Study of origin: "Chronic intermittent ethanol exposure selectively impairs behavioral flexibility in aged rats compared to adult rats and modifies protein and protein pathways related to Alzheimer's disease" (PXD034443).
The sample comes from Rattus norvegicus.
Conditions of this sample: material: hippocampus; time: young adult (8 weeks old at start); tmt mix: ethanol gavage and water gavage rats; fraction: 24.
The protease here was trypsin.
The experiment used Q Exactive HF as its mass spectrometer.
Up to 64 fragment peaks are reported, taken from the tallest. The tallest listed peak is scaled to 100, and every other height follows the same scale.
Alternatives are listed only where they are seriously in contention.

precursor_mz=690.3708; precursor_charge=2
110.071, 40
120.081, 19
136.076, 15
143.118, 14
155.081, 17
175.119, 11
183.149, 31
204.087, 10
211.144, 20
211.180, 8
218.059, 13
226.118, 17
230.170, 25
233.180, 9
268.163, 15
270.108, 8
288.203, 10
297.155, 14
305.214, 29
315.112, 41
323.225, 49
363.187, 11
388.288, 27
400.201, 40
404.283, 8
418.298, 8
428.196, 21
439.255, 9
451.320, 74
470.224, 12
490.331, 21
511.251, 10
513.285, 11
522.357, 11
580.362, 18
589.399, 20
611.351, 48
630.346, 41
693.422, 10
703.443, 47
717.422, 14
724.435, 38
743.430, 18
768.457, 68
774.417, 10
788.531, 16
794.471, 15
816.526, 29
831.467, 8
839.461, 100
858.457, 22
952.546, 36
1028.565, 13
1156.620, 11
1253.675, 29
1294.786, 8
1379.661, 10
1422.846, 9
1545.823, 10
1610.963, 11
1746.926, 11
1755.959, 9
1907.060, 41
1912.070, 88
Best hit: C[Carbamidomethyl]GPLIDLC[Carbamidomethyl]K[TMTpro] (99%)
Calculated monoisotopic mass: 1378.7273 Da
Intensity explained: 31%
Backbone bonds with an ion: 7 of 8
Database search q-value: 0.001
From protein: threonine--tRNA ligase (Tars3, A0A8I6AAW1)
Taxon: Rattus norvegicus
Measured neutral mass: 1378.727 Da
Peak labels: 451.320 (y1), 611.351 (y2), 724.435 (y3), 839.461 (y4), 952.546 (y5), 218.059 (b2), 315.112 (b3), 428.196 (b4), 400.201 (a4), 268.163 (int. GPL), 439.255 (int. PLID), 305.214 (cleaved tag)